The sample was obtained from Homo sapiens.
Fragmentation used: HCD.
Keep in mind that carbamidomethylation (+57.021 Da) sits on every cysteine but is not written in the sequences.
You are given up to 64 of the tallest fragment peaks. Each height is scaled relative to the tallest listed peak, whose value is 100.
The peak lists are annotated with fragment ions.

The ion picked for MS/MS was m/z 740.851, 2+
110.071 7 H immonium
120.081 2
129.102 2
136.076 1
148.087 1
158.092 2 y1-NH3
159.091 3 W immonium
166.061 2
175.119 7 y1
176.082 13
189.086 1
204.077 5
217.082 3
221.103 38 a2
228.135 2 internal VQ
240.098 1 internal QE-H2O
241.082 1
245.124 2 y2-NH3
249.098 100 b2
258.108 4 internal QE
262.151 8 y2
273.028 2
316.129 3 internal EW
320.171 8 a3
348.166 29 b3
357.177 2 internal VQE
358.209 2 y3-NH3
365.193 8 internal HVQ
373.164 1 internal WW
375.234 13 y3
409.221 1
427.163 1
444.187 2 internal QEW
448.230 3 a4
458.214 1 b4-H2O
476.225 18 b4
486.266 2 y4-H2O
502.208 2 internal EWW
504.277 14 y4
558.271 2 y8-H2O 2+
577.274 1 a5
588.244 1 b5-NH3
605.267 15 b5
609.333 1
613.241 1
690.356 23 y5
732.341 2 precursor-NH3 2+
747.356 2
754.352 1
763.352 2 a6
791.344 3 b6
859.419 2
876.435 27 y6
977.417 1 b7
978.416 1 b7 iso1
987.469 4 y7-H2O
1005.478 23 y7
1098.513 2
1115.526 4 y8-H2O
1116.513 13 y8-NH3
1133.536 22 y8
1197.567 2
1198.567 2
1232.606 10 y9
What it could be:
#1 (pyro)-QHVQEWWELSR - 99%
Formula: C68H93N19O19
Calculated monoisotopic mass: 1479.6895 Da
Explained intensity: 90%
Bonds covered: 9 of 10
Measured neutral mass: 1479.687 Da
Stretches of unproven order: Q1-H2